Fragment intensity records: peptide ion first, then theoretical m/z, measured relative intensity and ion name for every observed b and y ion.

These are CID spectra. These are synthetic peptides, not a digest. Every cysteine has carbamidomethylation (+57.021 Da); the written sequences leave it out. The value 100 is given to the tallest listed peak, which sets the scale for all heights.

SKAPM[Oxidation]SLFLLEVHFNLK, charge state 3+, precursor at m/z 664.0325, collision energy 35
187.624 1 y3^2+
216.134 7 b2
260.197 1 y2
261.158 1 y4^2+
266.133 1 b5^2+
287.171 8 b3
329.687 3 y5^2+
366.191 1 b7^2+
374.240 3 y3
379.221 4 y6^2+
384.224 1 b4
443.743 2 y7^2+
496.268 2 b9^2+
500.285 5 y8^2+
521.308 14 y4
531.260 3 b5
552.810 2 b10^2+
556.827 3 y9^2+
617.331 5 b11^2+
618.292 3 b6
630.361 4 y10^2+
658.367 12 y5
686.903 2 y11^2+
730.419 4 y12^2+
731.376 3 b7
757.436 13 y6
803.937 3 y13^2+
808.929 3 b14^2+
865.950 7 b15^2+
878.444 7 b8
886.478 15 y7
887.982 100 y15^2+
922.492 11 b16^2+
952.029 1 y16^2+
991.528 6 b9
999.562 9 y8
1104.612 2 b10
1112.646 3 y9
1233.655 2 b11
1259.715 3 y10
1332.723 2 b12
1372.799 1 y11
1459.831 1 y12
1730.893 1 b15

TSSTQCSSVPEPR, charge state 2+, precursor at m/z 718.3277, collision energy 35
272.172 12 y2
276.119 1 b3
377.167 1 b4
386.203 1 y7^2+
401.214 1 y3
498.267 100 y4
505.225 3 b5
530.248 1 y9^2+
597.336 11 y5
624.288 7 y11^2+
665.256 2 b6
667.804 1 y12^2+
684.367 7 y6
752.288 1 b7
771.400 8 y7
839.320 3 b8
931.430 12 y8
938.388 30 b9
1035.441 1 b10
1059.489 6 y9
1160.536 1 y10
1164.484 9 b11
1247.568 2 y11
1261.536 1 b12

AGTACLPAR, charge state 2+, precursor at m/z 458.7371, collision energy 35
129.066 1 b2
175.119 7 y1
230.114 8 b3
246.156 3 y2
301.151 16 b4
308.665 8 y5^2+
343.209 68 y3
344.184 16 y6^2+
394.708 42 y7^2+
423.219 8 y8^2+
456.293 1 y4
574.265 23 b6
616.324 100 y5
671.318 2 b7
687.361 26 y6
742.355 3 b8
788.408 4 y7
845.430 1 y8

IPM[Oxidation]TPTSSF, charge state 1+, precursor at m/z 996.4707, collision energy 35
340.150 2 y3
358.180 1 b3
441.198 8 y4
459.227 36 b4
538.251 100 y5
556.280 1 b5
639.298 47 y6
657.328 16 b6
744.360 8 b7
786.334 15 y7
831.392 22 b8
883.387 83 y8

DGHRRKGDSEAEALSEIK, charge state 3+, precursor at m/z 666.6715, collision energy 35
195.123 1 y3^2+
260.197 10 y2
295.181 1 y5^2+
310.115 1 b3
311.662 1 b5^2+
375.710 2 b6^2+
389.239 1 y3
395.221 2 y7^2+
404.220 11 b7^2+
430.740 2 y8^2+
461.734 14 b8^2+
466.216 1 b4
476.271 2 y4
495.261 1 y9^2+
505.250 1 b9^2+
569.771 3 b10^2+
589.356 4 y5
596.291 2 y11^2+
605.290 3 b11^2+
622.317 17 b5
624.801 15 y12^2+
660.393 3 y6
669.811 1 b12^2+
705.329 5 b13^2+
750.412 1 b6
761.871 6 b14^2+
766.899 2 y14^2+
789.435 3 y7
805.388 5 b15^2+
807.433 2 b7
860.472 12 y8
869.909 100 b16^2+
913.479 3 y16^2+
922.460 2 b8
926.451 13 b17^2+
989.515 1 y9
1009.492 1 b9
1076.547 12 y10
1138.535 1 b10
1191.574 1 y11
1248.595 1 y12
1376.690 1 y13
1522.736 1 b14

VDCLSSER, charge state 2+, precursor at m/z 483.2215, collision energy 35
175.119 8 y1
215.103 25 b2
296.158 1 y5^2+
304.162 6 y2
375.133 51 b3
376.174 100 y6^2+
391.194 36 y3
433.687 12 y7^2+
478.226 84 y4
488.217 1 b4
575.249 10 b5
591.310 61 y5
662.281 1 b6
751.340 80 y6
791.324 2 b7
866.367 19 y7

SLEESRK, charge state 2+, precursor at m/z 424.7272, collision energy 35
147.113 2 y1
201.123 27 b2
260.148 1 y4^2+
303.214 2 y2
324.669 23 y5^2+
330.166 6 b3
351.674 1 b6^2+
381.211 20 y6^2+
390.246 20 y3
459.209 3 b4
519.289 41 y4
546.241 1 b5
648.331 100 y5
702.342 8 b6
761.415 1 y6

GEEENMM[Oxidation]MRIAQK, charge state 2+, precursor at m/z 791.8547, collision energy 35
275.171 8 y2
316.114 6 b3
346.208 17 y3
445.157 4 b4
447.238 1 y7^2+
459.293 18 y4
512.759 4 y8^2+
559.199 7 b5
562.712 9 b9^2+
569.780 51 y9^2+
615.394 28 y5
619.254 5 b10^2+
634.301 43 y10^2+
690.240 33 b6
698.823 100 y11^2+
718.802 60 b12^2+
746.434 34 y6
763.344 13 y12^2+
837.275 6 b7
893.470 24 y7
968.316 3 b8
1024.510 18 y8
1124.417 23 b9
1138.553 17 y9
1237.501 30 b10
1267.596 1 y10
1308.538 52 b11
1396.638 1 y11
1436.597 32 b12

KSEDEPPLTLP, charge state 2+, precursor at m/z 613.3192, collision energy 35
216.134 1 b2
229.155 6 y2
295.127 1 b5^2+
330.202 2 y3
345.177 1 b3
443.286 1 y4
460.204 1 b4
499.245 12 b9^2+
540.339 2 y5
555.787 100 b10^2+
589.246 17 b5
637.392 12 y6
686.299 1 b6
766.435 1 y7
783.352 1 b7
881.461 1 y8
896.436 7 b8
997.484 20 b9
1010.504 1 y9
1097.536 1 y10
1110.568 59 b10

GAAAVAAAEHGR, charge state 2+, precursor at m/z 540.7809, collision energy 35
175.119 1 y1
200.103 8 b3
232.140 8 y2
271.140 21 b4
320.662 1 y6^2+
356.180 5 y7^2+
369.199 18 y3
370.208 19 b5
405.714 7 y8^2+
425.214 1 b10^2+
441.233 35 y9^2+
441.246 35 b6
453.725 1 b11^2+
476.752 17 y10^2+
498.242 23 y4
512.270 15 y11^2+
512.283 15 b7
569.279 42 y5
583.320 8 b8
640.316 57 y6
711.353 100 y7
712.362 35 b9
810.422 26 y8
849.421 9 b10
881.459 4 y9
906.443 3 b11
952.496 1 y10

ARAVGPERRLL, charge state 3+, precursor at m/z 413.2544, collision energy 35
132.102 2 y1
150.095 1 b3^2+
199.629 1 b4^2+
201.147 1 y3^2+
228.140 8 b5^2+
228.146 8 b2
245.186 4 y2
276.666 2 b6^2+
279.198 95 y4^2+
299.183 7 b3
341.188 3 b7^2+
392.245 6 y6^2+
398.251 23 b4
401.287 24 y3
419.238 4 b8^2+
420.756 7 y7^2+
455.272 50 b5
470.290 19 y8^2+
497.289 19 b9^2+
505.809 100 y9^2+
552.325 2 b6
553.831 3 b10^2+
557.388 3 y4
681.368 34 b7
686.431 1 y5
837.469 1 b8
840.505 1 y7
939.573 1 y8
993.570 1 b9
1010.611 1 y9